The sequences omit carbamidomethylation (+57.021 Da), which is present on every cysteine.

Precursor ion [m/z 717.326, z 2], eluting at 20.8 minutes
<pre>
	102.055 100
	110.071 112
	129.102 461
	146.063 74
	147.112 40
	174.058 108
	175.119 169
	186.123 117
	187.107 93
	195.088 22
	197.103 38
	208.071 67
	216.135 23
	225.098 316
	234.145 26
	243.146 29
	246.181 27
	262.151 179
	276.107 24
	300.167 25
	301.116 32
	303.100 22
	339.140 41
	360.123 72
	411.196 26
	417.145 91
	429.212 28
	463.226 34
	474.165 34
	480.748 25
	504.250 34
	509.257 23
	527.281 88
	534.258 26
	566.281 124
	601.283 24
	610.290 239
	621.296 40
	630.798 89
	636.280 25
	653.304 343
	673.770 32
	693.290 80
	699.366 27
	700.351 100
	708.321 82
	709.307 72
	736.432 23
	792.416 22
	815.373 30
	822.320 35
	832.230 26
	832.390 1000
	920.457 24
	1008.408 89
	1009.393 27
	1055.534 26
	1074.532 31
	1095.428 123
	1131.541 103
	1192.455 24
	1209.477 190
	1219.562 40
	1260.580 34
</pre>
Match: [+42.0106]-MEGGGKPNSASNSR
P(correct): 99%
Monoisotopic mass: 1432.6365 Da | Intensity explained: 47% | Cleavages seen: 11 of 13 | From protein: Potassium/sodium hyperpolarization-activated cyclic nucleotide-gated channel 1 (Hcn1, O88704) | Residues: 1-14 | Taxon: Mus musculus
Ions assigned: 102.06 immonium E, 146.06 a1+, 174.06 b1+, 175.12 y1+, 186.12 int. GK, 243.15 int. GGK, 262.15 y2+, 300.17 int. GGGK, 301.12 int. EGGG, 303.10 b2+, 360.12 b3+, 417.15 b4+, 463.23 y4+, 474.17 b5+, 480.75 y9++, 509.26 y10++, 534.26 y5+, 566.28 y12++, 621.30 y6+, 630.80 y13++, 708.32 precursor-H2O++, 815.37 y8-NH3+, 832.39 y8+, 1074.53 y11+, 1131.54 y12+, 1260.58 y13+

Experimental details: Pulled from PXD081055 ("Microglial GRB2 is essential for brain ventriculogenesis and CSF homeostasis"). Organism of origin: Mus musculus. Protein cleavage by trypsin. Instrument used: Q Exactive Plus. Fragmentation used: HCD.